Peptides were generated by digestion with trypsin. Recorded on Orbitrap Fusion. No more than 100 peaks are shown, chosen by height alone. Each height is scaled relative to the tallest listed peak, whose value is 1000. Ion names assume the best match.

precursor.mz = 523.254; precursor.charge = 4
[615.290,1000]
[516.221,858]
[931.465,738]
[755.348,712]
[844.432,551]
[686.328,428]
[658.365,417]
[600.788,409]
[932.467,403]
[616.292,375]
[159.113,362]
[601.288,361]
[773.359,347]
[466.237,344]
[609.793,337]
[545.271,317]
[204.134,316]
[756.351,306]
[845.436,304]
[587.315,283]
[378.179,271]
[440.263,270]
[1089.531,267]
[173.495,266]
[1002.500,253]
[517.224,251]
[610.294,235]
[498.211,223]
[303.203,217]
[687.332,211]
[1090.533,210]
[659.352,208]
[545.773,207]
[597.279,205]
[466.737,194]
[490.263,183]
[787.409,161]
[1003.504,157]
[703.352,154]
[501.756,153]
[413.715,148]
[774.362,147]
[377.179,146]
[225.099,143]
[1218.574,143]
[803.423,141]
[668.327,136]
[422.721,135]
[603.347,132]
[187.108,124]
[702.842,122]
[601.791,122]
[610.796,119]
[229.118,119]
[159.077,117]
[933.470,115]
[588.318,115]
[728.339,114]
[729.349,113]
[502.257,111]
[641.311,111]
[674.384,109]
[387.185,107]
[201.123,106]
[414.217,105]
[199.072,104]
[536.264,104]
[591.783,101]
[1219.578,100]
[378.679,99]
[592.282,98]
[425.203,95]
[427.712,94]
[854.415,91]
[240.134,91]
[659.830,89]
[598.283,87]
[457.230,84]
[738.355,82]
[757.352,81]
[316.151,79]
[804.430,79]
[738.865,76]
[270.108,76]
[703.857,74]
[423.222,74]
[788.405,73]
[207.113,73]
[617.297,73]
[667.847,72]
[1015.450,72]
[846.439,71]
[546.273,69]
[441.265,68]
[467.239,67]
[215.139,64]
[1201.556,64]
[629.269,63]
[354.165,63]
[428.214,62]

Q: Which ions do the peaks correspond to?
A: 159.077 int(AS), 187.108 y2-NH3, 201.123 int(VE-CO), 204.134 y2, 225.099 b2, 229.118 int(VE), 303.203 y3, 316.151 int(SVE), 378.179 b8-H2O^2, 378.679 b8-H2O^2 M+1, 387.185 b8^2, 413.715 y8-H2O^2, 414.217 y8-H2O^2 M+1, 422.721 y8^2, 423.222 y8^2 M+1, 427.712 b9-H2O^2, 428.214 b9-H2O^2 M+1, 440.263 y4, 441.265 y4 M+1, 457.230 y9-H2O^2, 466.237 y9^2, 466.737 y9^2 M+1, 467.239 y9^2 M+2, 498.211 b5-H2O, 501.756 y10^2, 502.257 y10^2 M+1, 516.221 b5, 517.224 b5 M+1, 536.264 y11-H2O^2, 545.271 y11^2, 545.773 y11^2 M+1, 546.273 y11^2 M+2, 597.279 b6-H2O, 598.283 b6-H2O M+1, 600.788 y12-H2O^2, 601.288 y12-H2O^2 M+1, 601.791 y12-H2O^2 M+2, 609.793 y12^2, 610.294 y12^2 M+1, 610.796 y12^2 M+2, 615.290 b6, 616.292 b6 M+1, 617.297 b6 M+2, 658.365 y6, 686.328 b7, 687.332 b7 M+1, 702.842 y14^2, 738.355 y15^2, 755.348 b8-H2O, 756.351 b8-H2O M+1, 757.352 b8-H2O M+2, 773.359 b8, 774.362 b8 M+1, 787.409 y7, 788.405 y7 M+1, 844.432 y8, 845.436 y8 M+1, 846.439 y8 M+2, 854.415 b9-H2O, 931.465 y9, 932.467 y9 M+1, 933.470 y9 M+2, 1002.500 y10, 1003.504 y10 M+1, 1089.531 y11, 1090.533 y11 M+1, 1201.556 y12-NH3, 1218.574 y12, 1219.578 y12 M+1

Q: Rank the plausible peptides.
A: HSFSGVASVESASGEAFHVGK (99%)
Apparently also in the isolation window: ELEALISDR, charge 2, m/z 523.28; its peaks: 377.179 y3, 490.263 y4, 603.347 y5, 674.384 y6, 803.423 y7